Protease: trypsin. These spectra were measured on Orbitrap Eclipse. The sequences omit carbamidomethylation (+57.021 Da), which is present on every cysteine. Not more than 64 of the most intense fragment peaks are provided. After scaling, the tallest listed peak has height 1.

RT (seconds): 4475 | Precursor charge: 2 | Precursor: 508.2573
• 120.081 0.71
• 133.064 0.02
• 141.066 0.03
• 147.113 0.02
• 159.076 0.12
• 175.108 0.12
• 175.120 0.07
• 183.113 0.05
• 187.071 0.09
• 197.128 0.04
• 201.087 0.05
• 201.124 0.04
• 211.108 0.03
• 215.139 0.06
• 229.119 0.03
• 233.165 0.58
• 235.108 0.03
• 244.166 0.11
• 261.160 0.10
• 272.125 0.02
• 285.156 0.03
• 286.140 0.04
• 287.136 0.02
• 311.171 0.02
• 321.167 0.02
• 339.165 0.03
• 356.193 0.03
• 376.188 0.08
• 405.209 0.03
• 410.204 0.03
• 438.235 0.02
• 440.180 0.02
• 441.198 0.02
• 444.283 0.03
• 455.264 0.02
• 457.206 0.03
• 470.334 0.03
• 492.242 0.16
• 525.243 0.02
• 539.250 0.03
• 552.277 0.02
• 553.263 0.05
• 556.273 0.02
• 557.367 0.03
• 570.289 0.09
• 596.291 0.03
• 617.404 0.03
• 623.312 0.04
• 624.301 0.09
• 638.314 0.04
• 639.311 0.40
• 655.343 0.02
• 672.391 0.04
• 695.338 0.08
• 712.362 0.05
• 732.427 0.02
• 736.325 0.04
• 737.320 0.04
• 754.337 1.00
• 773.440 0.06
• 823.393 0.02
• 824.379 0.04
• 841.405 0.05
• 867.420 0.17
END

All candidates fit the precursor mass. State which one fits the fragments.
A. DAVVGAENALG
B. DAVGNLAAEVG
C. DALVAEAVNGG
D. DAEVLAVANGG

B.

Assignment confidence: high
Peak assignments: a2 at 159.076 | y2 at 175.108 | b2 at 187.071 | b3 at 286.140 | b5-NH3 at 440.180 | b5 at 457.206 | b6-H2O at 552.277 | b6-NH3 at 553.263 | b6 at 570.289 | b7-H2O at 623.312 | b7-NH3 at 624.301 | y7-H2O at 655.343 | b8-NH3 at 695.338 | b8 at 712.362 | b9-H2O at 823.393 | b9-NH3 at 824.379 | b9 at 841.405
Likely co-fragmented peptide: FLDFSTER [z=2] - y1 at 175.120 | b2 at 261.160 | b3 at 376.188 | y3 at 405.209 | y4 at 492.242 | y5 at 639.311 | y6 at 754.337 | y7 at 867.420